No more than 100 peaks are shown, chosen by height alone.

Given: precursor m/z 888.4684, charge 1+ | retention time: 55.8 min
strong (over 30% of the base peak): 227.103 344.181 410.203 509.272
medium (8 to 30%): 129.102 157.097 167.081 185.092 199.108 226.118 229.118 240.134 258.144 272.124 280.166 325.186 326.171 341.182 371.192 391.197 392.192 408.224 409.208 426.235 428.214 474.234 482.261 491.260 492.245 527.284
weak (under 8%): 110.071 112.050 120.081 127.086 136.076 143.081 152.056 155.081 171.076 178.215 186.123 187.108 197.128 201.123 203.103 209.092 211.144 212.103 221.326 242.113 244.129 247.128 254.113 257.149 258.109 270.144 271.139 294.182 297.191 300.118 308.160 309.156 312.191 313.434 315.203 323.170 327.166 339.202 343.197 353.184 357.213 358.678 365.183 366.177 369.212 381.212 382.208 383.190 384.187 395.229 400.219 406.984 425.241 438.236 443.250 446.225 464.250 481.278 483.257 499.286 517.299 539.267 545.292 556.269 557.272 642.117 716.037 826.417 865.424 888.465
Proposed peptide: GVTTSVPEV
Match confidence: very high, 98%
Chemical formula: C38H65N9O15
Calculated monoisotopic mass: 887.4600 Da
Precursor error: +1.3 ppm
Intensity explained: 29%
Cleavages seen: 5 of 8
Protein's organism: Homo sapiens
Neutral mass: 887.461 Da
Residues whose order the peaks leave open: G1-V2, T4-S5, E8-V9
Assignments: 344.181 y3, 428.214 b5-H2O, 341.182 b4-H2O, 527.284 b6-H2O, 129.102 a2, 258.144 b3, 326.171 y3-H2O, 157.097 b2, 229.118 y2-H2O, 443.250 y4, 446.225 b5, 247.128 y2, 545.292 b6, 517.299 a6, 888.465 p, 425.241 y4-H2O

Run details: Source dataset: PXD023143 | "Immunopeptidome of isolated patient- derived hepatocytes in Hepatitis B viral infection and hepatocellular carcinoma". In terms of species, the sample is from Homo sapiens. Experimental condition: extract: HLA-I bound peptides (immunoprecipitation). The workflow contained no protease digestion step. These are HCD spectra acquired on Orbitrap Fusion Lumos.